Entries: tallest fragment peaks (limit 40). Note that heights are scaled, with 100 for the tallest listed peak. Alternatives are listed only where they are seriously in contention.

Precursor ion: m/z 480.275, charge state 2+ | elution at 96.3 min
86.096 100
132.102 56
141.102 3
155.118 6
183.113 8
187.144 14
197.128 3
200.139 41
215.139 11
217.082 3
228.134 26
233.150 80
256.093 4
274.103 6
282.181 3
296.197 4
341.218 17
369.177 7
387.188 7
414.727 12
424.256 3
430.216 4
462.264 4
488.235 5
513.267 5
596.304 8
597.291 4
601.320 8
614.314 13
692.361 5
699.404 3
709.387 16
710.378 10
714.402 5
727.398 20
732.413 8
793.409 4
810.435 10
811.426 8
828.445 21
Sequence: NLLGDTITL, confident
Modified residues: none | Formula: C42H74N10O15 | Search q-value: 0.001 | Protein match: GTPase-activating Rap/Ran-GAP domain-like protein 3 (GARNL3, Q5VVW2) | Protein positions: 235-243 | Protein's organism: Homo sapiens | Measured neutral mass: 958.535 Da
Marked peaks:
86.096 100 L/I immonium
132.102 56 y1
141.102 3 n/a
155.118 6 n/a
183.113 8 n/a
187.144 14 n/a
197.128 3 n/a
200.139 41 a2
215.139 11 y2-H2O
217.082 3 internal-DT
228.134 26 b2
233.150 80 y2
256.093 4 internal-GDT-H2O
274.103 6 internal-GDT
282.181 3 n/a
296.197 4 n/a
341.218 17 b3
369.177 7 n/a
387.188 7 internal-LGDT
414.727 12 n/a
424.256 3 n/a
430.216 4 n/a
462.264 4 n/a
488.235 5 n/a
513.267 5 b5
596.304 8 b6-H2O
597.291 4 b6-NH3
601.320 8 y6-H2O
614.314 13 b6
692.361 5 n/a
699.404 3 a7
709.387 16 b7-H2O
710.378 10 b7-NH3
714.402 5 y7-H2O
727.398 20 b7
732.413 8 y7
793.409 4 n/a
810.435 10 b8-H2O
811.426 8 b8-NH3
828.445 21 b8

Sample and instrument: The sample is from Homo sapiens. Experimental condition: run type: fraction series; strain: SK-N-MC expressing HLA-A*02:01; material: cells; health: Ewing sarcoma; treatment: interferon gamma; dose: 100 IU/mL; time: 24 h; extract: HLA class I peptides (bb7.2 immunoprecipitation); fraction: 10. Digestion enzyme: none used. Recorded with HCD fragmentation (instrument: Orbitrap Fusion).